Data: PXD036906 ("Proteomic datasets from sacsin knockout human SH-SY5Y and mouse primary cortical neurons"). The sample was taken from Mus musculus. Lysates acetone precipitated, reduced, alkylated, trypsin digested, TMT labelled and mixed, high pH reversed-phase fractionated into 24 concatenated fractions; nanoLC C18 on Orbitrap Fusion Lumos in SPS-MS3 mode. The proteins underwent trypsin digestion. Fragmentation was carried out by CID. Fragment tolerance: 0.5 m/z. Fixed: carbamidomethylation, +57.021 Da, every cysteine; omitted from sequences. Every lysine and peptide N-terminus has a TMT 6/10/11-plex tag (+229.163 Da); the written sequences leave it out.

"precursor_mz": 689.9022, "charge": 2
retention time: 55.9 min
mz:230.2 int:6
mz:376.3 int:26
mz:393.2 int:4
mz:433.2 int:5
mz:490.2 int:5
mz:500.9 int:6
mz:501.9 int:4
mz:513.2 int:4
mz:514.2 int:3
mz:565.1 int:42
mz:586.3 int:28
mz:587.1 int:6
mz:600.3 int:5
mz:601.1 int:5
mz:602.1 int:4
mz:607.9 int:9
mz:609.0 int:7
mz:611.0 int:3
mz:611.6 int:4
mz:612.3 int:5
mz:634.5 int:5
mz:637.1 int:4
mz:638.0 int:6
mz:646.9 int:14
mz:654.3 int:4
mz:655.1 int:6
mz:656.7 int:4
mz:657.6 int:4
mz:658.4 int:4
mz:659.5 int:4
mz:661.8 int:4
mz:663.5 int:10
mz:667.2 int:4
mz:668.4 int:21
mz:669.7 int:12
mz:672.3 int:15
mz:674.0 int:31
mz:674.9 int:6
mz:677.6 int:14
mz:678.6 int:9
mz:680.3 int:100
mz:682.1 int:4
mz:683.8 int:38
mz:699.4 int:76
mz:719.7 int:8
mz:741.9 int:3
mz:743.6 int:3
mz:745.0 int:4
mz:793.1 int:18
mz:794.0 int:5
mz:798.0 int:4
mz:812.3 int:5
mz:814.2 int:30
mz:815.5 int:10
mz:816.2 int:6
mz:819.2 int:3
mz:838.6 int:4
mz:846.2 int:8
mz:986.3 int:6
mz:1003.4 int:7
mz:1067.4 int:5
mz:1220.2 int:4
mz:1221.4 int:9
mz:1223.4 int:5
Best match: YGDDLPIK
Probability correct: 0.95
PTMs: only the fixed ones
Chemical formula: C58[13C]8H105N11[15N]2O18
Calculated monoisotopic mass: 1377.7910 Da
Error: -0.8 ppm
Bond coverage: 5 of 7
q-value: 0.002
Order not fixed by the main ion series: G2-D3, P6-I7
Marked peaks: 376.3 = y1; 393.2 = b1; 565.1 = b3; 586.3 = y3; 587.1 = y3 isotope; 680.3 = b4; 699.4 = y4; 793.1 = b5; 794.0 = b5 isotope; 814.2 = y5; 1003.4 = b7